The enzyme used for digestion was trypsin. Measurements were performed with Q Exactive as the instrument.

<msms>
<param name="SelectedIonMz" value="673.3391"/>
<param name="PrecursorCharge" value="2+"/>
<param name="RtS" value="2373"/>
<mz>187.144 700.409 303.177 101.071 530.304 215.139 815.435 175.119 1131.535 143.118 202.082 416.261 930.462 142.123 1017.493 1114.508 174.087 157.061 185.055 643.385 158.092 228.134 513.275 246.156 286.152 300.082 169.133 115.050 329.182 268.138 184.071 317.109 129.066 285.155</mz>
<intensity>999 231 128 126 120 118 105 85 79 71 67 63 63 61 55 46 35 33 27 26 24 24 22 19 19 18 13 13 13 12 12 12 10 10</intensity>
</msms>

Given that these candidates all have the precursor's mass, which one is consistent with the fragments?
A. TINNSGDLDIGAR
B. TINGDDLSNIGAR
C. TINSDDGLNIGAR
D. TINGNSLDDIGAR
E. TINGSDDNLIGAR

Answer: C
Count of matched b and y ions: 8 for A, 9 for B, 13 for C, 8 for D and 9 for E.

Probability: 99%
Peak labels:
mz,ion
175.119,y1
246.156,y2
303.177,y3
416.261,y4
530.304,y5
643.385,y6
700.409,y7
815.435,y8
930.462,y9
1017.493,y10
1131.535,y11
215.139,b2
329.182,b3
158.092,y1-17
286.152,y3-17
513.275,y5-17
1114.508,y11-17
187.144,a2
101.071,internal-GA-28
129.066,internal-GA
174.087,internal-NS-28
184.071,internal-NS-18
202.082,internal-NS
228.134,internal-IN
285.155,internal-GLN
317.109,internal-NSD